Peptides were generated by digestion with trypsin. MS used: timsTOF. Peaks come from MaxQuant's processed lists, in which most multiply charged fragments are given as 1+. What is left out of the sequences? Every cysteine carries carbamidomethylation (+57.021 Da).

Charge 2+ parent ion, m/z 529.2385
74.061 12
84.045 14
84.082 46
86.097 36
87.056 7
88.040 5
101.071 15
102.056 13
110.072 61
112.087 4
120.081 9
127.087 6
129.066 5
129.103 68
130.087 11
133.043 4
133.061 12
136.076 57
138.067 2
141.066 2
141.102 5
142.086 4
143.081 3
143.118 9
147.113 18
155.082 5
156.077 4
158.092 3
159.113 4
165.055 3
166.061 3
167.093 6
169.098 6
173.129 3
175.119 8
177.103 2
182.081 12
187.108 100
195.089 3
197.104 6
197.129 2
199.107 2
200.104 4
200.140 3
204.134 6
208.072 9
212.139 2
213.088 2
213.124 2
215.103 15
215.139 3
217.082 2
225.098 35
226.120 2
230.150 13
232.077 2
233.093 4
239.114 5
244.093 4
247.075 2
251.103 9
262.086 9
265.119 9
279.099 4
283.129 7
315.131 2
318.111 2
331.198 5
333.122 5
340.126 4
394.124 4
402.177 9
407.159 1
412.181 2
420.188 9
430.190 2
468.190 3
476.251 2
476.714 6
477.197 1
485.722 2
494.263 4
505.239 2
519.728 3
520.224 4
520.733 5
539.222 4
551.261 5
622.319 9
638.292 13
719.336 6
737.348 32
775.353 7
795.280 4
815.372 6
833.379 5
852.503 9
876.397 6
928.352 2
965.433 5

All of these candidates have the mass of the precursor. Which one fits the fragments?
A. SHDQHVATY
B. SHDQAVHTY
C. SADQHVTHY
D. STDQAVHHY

Choice B, SHDQAVHTY.

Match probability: 0.99
Peak annotations: imm T = 74.061 | imm Q-NH3 = 84.045 | imm D = 88.040 | imm Q = 101.071 | imm H = 110.072 | imm Y = 136.076 | y1 = 182.081 | a2 = 197.104 | b2 = 225.098 | y2-H2O = 265.119 | y2 = 283.129 | DQA internal = 315.131 | b3 = 340.126 | y3-H2O = 402.177 | y3 = 420.188 | b8-NH3++ = 430.190 | b4 = 468.190 | y8-H2O++ = 476.714 | y8++ = 485.722 | b5 = 539.222 | b6 = 638.292 | b7 = 775.353 | y7-H2O = 815.372 | y7 = 833.379 | b8 = 876.397